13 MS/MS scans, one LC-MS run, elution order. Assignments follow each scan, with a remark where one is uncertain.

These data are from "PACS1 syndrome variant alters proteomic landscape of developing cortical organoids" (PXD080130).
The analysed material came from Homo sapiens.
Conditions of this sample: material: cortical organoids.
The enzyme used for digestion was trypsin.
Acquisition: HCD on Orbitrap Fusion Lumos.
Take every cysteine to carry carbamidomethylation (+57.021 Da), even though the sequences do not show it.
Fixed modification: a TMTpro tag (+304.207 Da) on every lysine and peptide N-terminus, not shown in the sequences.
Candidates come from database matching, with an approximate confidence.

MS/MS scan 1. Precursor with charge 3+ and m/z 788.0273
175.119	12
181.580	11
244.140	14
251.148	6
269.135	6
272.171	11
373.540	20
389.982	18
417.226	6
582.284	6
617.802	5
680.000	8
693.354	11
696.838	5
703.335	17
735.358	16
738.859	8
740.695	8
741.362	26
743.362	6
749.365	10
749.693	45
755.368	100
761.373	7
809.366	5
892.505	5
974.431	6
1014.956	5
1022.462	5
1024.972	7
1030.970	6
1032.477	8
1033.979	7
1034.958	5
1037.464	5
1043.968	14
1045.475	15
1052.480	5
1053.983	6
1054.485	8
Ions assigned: y1 at 175.119 | b5++ at 417.226 | b8++ at 582.284 | b9++ at 617.802 | b11++ at 696.838 | y2-H3PO4 at 244.140 | y4-H3PO4++ at 251.148 | b13-NH3++ at 809.366 | prec-H3PO4+++ at 755.368
Likeliest peptide: EGRGESENAGTNQETRS(+79.97)R, likely or EGRGESENAGTNQET(+79.97)RSR, unlikely
Localization is not certain.
Neutral mass: 2361.060 Da

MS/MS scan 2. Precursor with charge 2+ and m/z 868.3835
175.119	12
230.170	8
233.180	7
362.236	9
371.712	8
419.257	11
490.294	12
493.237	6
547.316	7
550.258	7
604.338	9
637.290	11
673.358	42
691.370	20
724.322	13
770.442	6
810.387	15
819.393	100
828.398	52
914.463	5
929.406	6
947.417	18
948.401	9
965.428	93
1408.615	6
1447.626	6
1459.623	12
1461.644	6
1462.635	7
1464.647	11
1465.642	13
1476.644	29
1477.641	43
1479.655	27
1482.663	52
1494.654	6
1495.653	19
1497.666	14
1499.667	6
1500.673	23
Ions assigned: y1 at 175.119 | y5 at 493.237 | y6 at 550.258 | y7 at 637.290 | y8 at 724.322 | y11 at 965.428 | b1 at 362.236 | b2 at 419.257 | b3 at 490.294 | b4 at 547.316 | b5 at 604.338 | y11-H2O at 947.417 | y11-NH3 at 948.401 | b6-H3PO4 at 673.358 | b9-H3PO4 at 914.463 | prec-H3PO4++ at 819.393
Likeliest peptide: GGAGGS(+79.97)PGSSSGSGSSR, probable or GGAGGSPGS(+79.97)SSGSGSSR, unlikely
Localization is not certain.
Modified residues: phosphorylation on S6 | Bond coverage: 11 of 16 | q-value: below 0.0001 | Neutral mass: 1734.752 Da

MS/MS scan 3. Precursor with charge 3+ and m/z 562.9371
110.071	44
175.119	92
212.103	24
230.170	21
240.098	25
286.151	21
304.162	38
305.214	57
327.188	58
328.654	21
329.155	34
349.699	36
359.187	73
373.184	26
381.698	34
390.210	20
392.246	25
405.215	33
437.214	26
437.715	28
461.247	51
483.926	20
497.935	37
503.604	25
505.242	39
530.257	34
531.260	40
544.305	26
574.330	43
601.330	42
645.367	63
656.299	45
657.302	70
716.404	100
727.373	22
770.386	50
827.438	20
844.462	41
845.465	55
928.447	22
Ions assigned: y1 at 175.119 | y3 at 390.210 | y4 at 461.247 | y5 at 574.330 | y6 at 645.367 | y7 at 716.404 | y8 at 844.462 | b1 at 392.246 | y2-NH3 at 286.151 | y3-NH3 at 373.184 | y7-H2O++ at 349.699 | y8-NH3 at 827.438 | b5-H3PO4++ at 437.214 | imm H at 110.071 | whole tag at 305.214 | b5-H3PO4++ 13C at 437.715
Likeliest peptide: SM(+15.99)S(+79.97)HQAAIASQR, probable
Modified residues: oxidation on M2 and phosphorylation on S3 | Bond coverage: 8 of 11 | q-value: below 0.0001 | Neutral mass: 1685.789 Da

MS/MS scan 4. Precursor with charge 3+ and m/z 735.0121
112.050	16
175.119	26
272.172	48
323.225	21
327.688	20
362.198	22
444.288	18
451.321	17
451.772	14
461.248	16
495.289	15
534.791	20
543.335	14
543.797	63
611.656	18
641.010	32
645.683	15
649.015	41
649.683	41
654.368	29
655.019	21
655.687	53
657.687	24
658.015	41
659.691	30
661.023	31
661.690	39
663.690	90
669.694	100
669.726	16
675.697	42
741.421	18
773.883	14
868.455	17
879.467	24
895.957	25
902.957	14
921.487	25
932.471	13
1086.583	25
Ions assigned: y1 at 175.119 | y2 at 272.172 | y5 at 654.368 | y5++ at 327.688 | y6-H3PO4++ at 362.198 | y8-H3PO4 at 921.487 | y8-H3PO4++ at 461.248 | b4-NH3 at 741.421 | b8-H3PO4 at 1086.583 | b8-H3PO4++ at 543.797
Likeliest peptide: RPAEATSS(+79.97)PTS(+79.97)PERPR, probable
Modified residues: phosphorylation on S8 and phosphorylation on S11 | Bond coverage: 3 of 15 | Neutral mass: 2202.014 Da

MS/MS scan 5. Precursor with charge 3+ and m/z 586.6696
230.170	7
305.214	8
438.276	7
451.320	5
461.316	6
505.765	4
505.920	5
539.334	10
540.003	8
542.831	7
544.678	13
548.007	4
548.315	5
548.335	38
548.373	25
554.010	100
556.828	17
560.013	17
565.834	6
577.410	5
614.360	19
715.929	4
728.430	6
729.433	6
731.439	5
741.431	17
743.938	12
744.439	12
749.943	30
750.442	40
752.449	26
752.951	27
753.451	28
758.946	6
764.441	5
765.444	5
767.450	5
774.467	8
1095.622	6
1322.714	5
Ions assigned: y1 at 451.320 | y2 at 548.373 | y4 at 774.467 | b1 at 461.316 | b7-H3PO4++ at 556.828 | prec-H3PO4+++ at 554.010 | whole tag at 305.214
Likeliest peptide: RVSRT(+79.97)PEPK, likely or RVS(+79.97)RTPEPK, unlikely
Localization is not certain.
Neutral mass: 1756.987 Da

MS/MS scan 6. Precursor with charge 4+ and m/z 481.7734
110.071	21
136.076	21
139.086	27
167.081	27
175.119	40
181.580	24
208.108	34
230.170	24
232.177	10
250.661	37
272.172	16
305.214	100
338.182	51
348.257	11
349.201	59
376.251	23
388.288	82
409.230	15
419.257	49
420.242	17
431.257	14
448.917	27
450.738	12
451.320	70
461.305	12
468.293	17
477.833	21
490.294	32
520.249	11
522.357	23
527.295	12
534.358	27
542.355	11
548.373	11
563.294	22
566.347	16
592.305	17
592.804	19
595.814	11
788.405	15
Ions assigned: y1 at 451.320 | y2 at 522.357 | y3++ at 477.833 | y4++ at 542.355 | b1 at 419.257 | b2 at 490.294 | whole tag at 305.214
Likeliest peptide: NASS(+79.97)PEKAK, probable or NAS(+79.97)SPEKAK, unlikely
Localization is not certain.
Modified residues: phosphorylation on S4 | Bond coverage: 6 of 8 | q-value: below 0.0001 | Neutral mass: 1923.064 Da

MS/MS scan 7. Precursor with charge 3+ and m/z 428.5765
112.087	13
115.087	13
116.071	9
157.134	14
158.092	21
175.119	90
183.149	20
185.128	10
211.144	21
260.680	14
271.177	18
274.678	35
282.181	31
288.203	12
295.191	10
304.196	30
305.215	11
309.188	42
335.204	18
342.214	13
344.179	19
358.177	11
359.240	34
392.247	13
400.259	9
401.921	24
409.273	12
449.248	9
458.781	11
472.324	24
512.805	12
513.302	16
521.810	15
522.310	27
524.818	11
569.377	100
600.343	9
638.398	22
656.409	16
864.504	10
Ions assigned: y1 at 175.119 | y2 at 288.203 | y3 at 359.240 | y4 at 472.324 | y5 at 569.377 | b1 at 392.247 | b2++ at 274.678 | b3++ at 358.177 | y1-NH3 at 158.092 | y2-NH3 at 271.177 | y3-NH3 at 342.214 | y6-H3PO4 at 638.398 | b3-H3PO4++ at 309.188 | internal-LA-CO at 157.134 | internal-PL-CO at 183.149 | internal-LA at 185.128 | internal-PL at 211.144 | internal-PLA at 282.181 | imm R-NH3 at 112.087 | whole tag at 305.215
Likeliest peptide: SRS(+79.97)PLAIR, confident
Modified residues: phosphorylation on S3 | Bond coverage: 7 of 7 | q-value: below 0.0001 | Neutral mass: 1282.708 Da

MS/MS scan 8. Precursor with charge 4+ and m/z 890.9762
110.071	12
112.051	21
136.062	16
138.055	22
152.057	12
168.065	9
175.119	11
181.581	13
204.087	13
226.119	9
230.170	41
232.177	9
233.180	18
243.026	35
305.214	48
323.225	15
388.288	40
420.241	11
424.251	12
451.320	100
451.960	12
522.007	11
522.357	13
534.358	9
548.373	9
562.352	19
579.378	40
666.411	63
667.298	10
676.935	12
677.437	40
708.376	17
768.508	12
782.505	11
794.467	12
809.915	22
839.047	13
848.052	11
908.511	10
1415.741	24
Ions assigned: y1 at 451.320 | y2 at 579.378 | y3 at 666.411 | y4 at 794.467 | y5 at 908.511 | b1 at 420.241 | y2-NH3 at 562.352 | b4-H3PO4++ at 677.437 | b6-H3PO4++ at 782.505 | b7-H3PO4++ at 839.047 | whole tag at 305.214
Likeliest peptide: DKKS(+79.97)PLIESTANM(+15.99)DNNQSQK, probable
Modified residues: phosphorylation on S4 and oxidation on M13 | Bond coverage: 6 of 19 | Neutral mass: 3559.876 Da

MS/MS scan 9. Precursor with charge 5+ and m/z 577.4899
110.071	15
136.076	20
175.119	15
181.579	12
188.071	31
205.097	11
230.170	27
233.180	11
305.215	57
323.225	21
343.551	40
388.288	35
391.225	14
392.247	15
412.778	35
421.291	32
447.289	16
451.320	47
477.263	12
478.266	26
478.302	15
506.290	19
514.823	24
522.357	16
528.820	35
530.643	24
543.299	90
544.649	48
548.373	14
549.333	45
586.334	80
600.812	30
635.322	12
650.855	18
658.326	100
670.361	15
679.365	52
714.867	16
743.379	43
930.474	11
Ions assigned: y1 at 451.320 | y2 at 522.357 | y6++ at 543.299 | y7++ at 600.812 | y8++ at 658.326 | y9++ at 714.867 | y10++ at 743.379 | b1 at 392.247 | b2++ at 412.778 | b5++ at 635.322 | b3-H3PO4++ at 447.289 | b4-H3PO4++ at 528.820 | b5-H3PO4++ at 586.334 | b6-H3PO4++ at 650.855 | b7-H3PO4++ at 679.365 | imm Y at 136.076 | whole tag at 305.215
Likeliest peptide: SKS(+79.97)YDEGLDDYREDAK, confident
Modified residues: phosphorylation on S3 | Bond coverage: 10 of 15 | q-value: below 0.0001 | Neutral mass: 2882.413 Da

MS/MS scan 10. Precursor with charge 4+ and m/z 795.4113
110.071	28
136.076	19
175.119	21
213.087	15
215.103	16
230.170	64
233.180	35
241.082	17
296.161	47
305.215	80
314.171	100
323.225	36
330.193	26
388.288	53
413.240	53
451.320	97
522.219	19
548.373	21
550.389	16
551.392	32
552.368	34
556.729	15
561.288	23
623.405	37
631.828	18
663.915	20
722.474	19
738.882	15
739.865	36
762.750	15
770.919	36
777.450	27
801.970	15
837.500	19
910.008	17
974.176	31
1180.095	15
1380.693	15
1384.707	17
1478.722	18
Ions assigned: y1 at 451.320 | y2 at 552.368 | y3 at 623.405 | y4 at 722.474 | y5 at 837.500 | y7++ at 663.915 | y9++ at 801.970 | y11++ at 910.008 | b3-H3PO4++ at 330.193 | b6-H2O++ at 522.219 | b9-H3PO4++ at 631.828 | b11-H3PO4 at 1478.722 | b11-H3PO4++ at 739.865 | b16-H3PO4++ at 1180.095 | prec-H3PO4++++ at 770.919 | whole tag at 305.215
Likeliest peptide: RES(+79.97)CGSSVLTDFEGKDVATK, likely or RESCGSS(+79.97)VLTDFEGKDVATK, unlikely or RESCGS(+79.97)SVLTDFEGKDVATK, unlikely
Localization is not certain.
Neutral mass: 3177.616 Da

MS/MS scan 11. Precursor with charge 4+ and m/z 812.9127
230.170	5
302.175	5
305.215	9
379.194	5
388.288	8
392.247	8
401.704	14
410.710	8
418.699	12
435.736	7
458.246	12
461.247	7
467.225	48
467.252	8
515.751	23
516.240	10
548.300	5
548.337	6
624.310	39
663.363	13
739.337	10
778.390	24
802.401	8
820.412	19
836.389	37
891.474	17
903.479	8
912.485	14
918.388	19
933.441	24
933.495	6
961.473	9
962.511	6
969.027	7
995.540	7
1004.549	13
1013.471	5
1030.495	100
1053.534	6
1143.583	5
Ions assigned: y5 at 461.247 | y6 at 624.310 | y7 at 739.337 | y8 at 836.389 | y8++ at 418.699 | y9 at 933.441 | y9++ at 467.225 | y10 at 1030.495 | y10++ at 515.751 | y11 at 1143.583 | y16++ at 995.540 | b1 at 392.247 | b6 at 918.388 | b12++ at 961.473 | b14++ at 1053.534 | b3-H3PO4 at 548.300 | b6-H3PO4 at 820.412 | b7-H3PO4 at 933.495 | b7-H2O at 1013.471 | b12-H3PO4++ at 912.485 | b13-H3PO4++ at 969.027 | b14-H3PO4++ at 1004.549 | internal-DK at 548.337 | internal-DKD at 663.363 | internal-DKDD at 778.390 | whole tag at 305.215
Likeliest peptide: SSS(+79.97)TGNLLDKDDLAIPPPDYGAASR, possible or SS(+79.97)STGNLLDKDDLAIPPPDYGAASR, possible or SSST(+79.97)GNLLDKDDLAIPPPDYGAASR, unlikely
Localization is not certain.
Neutral mass: 3247.622 Da

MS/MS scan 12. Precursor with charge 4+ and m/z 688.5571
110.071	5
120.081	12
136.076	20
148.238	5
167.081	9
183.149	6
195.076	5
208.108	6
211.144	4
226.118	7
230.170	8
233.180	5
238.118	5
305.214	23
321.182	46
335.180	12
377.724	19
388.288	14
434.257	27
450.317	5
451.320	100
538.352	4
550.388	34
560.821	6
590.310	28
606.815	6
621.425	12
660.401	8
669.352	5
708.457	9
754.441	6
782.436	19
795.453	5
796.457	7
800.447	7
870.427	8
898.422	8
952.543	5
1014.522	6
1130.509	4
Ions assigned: y1 at 451.320 | y2 at 550.388 | b1 at 434.257 | b6-H2O at 1130.509 | imm F at 120.081 | imm Y at 136.076 | whole tag at 305.214
Likeliest peptide: EFS(+79.97)M(+15.99)PRGANTFCY(+79.97)CVK, unlikely or EFS(+79.97)M(+15.99)PRGANT(+79.97)FCYCVK, unlikely or EFSM(+15.99)PRGANT(+79.97)FCY(+79.97)CVK, unlikely
Localization is not certain.
Neutral mass: 2750.199 Da

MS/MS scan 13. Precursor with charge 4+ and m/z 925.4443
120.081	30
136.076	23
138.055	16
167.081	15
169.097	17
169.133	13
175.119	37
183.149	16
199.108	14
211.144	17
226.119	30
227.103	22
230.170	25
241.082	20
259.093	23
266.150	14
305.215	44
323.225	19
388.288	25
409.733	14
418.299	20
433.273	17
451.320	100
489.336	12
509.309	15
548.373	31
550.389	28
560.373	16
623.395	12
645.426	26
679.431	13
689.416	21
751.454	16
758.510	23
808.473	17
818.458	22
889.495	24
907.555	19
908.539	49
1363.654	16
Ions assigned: nothing assigned
Likeliest peptide: unidentified
Neutral mass: 3697.748 Da